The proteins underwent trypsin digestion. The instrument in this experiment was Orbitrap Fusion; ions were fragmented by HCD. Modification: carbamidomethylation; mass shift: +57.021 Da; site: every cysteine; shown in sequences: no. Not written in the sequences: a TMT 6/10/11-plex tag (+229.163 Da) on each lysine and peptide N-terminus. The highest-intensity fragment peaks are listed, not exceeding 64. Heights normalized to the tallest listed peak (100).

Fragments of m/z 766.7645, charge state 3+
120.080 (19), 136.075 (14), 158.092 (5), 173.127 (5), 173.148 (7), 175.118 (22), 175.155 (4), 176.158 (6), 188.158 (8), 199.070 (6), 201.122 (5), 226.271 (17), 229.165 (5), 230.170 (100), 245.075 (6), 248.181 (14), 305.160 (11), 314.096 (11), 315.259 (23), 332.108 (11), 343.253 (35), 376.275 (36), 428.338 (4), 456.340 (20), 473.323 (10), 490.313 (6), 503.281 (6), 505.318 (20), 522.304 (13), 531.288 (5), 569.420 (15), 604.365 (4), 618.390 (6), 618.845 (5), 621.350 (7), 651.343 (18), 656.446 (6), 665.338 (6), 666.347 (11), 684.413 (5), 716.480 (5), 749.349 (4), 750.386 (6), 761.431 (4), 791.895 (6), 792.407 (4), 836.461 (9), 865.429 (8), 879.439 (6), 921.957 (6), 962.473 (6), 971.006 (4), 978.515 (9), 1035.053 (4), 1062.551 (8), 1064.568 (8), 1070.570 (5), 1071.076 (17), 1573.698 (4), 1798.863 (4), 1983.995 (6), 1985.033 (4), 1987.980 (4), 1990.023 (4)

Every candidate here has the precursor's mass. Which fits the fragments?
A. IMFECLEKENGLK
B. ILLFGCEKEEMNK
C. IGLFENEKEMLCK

B
b and y ions with a match: 3 for A, 12 for B and 3 for C.

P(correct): 0.99
Annotation:
230.170 → intact tag
376.275 → y1
343.253 → b1
315.259 → a1
456.340 → b2
120.080 → imm F
569.420 → b3
978.515 → y12^2+
865.429 → y10^2+
621.350 → y3
490.313 → y2
791.895 → y9^2+
750.386 → y4
879.439 → y5
921.957 → y11^2+
716.480 → b4
618.845 → y6^2+
428.338 → a2